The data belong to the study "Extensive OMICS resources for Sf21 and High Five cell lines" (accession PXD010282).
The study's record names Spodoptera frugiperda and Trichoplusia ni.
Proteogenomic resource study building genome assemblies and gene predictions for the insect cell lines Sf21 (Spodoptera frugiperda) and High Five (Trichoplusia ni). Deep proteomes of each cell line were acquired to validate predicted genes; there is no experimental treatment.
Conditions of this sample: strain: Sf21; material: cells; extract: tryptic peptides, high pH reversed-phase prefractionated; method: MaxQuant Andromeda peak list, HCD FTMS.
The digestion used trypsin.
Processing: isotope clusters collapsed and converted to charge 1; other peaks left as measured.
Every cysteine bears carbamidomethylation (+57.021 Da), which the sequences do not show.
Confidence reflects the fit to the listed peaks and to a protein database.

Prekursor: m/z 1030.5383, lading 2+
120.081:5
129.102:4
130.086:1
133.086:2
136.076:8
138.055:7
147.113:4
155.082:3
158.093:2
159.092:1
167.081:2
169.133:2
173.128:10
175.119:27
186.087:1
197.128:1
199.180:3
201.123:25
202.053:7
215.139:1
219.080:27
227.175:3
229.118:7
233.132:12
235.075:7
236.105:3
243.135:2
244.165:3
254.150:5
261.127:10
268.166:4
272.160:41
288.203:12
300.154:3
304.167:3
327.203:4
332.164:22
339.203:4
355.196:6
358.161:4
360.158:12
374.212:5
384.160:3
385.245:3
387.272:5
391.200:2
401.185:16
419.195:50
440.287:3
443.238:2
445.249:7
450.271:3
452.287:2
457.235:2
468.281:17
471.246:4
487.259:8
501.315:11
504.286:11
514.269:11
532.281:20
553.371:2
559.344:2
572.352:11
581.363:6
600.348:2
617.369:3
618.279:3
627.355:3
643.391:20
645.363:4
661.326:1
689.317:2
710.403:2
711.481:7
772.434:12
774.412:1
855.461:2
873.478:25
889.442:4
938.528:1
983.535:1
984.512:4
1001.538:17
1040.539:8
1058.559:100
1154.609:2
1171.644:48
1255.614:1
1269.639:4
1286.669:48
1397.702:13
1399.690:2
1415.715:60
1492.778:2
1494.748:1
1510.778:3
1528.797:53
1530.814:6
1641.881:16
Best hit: SLAM(+15.99)ILEDIGQTEAANVIR [firm]
Modifications: oxidation on M4 | Molecular formula: C87H150N24O31S | Precursor error: +0.0 ppm | Explained intensity: 86% | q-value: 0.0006 | Stretches of unproven order: S1-L2
Labelled peaks:
m/z 158.093: y1-NH3
m/z 173.128: a2
m/z 175.119: y1
m/z 186.087: internal GQ
m/z 199.180: internal IL-CO
m/z 201.123: b2
m/z 215.139: internal LE-CO
m/z 219.080: internal AM(+15.99)
m/z 227.175: internal IL
m/z 229.118: internal DI
m/z 233.132: internal M(+15.99)I-CO
m/z 243.135: internal LE
m/z 244.165: a3
m/z 254.150: b3-H2O
m/z 261.127: internal M(+15.99)I
m/z 272.160: b3
m/z 288.203: y2
m/z 327.203: internal NVI
m/z 332.164: internal LAM(+15.99)
m/z 355.196: b4-CH4SO
m/z 358.161: internal LED
m/z 374.212: internal M(+15.99)IL
m/z 387.272: y3
m/z 391.200: a4
m/z 401.185: b4-H2O
m/z 419.195: b4
m/z 445.249: internal LAM(+15.99)I
m/z 468.281: b5-CH4SO
m/z 471.246: internal ILED
m/z 501.315: y4
m/z 504.286: a5
m/z 514.269: b5-H2O
m/z 532.281: b5
m/z 572.352: y5
m/z 581.363: b6-CH4SO
m/z 617.369: a6
m/z 627.355: b6-H2O
m/z 643.391: y6
m/z 645.363: b6
m/z 772.434: y7
m/z 774.412: b7
m/z 855.461: y8-H2O
m/z 873.478: y8
m/z 889.442: b8
m/z 983.535: y9-H2O
m/z 984.512: b9-H2O
m/z 1001.538: y9
m/z 1040.539: y10-H2O
m/z 1058.559: y10
m/z 1154.609: y11-NH3
m/z 1171.644: y11
m/z 1269.639: y12-NH3
m/z 1286.669: y12
m/z 1397.702: y13-H2O
m/z 1399.690: b13-H2O
m/z 1415.715: y13
m/z 1510.778: y14-H2O
m/z 1528.797: y14
m/z 1641.881: y15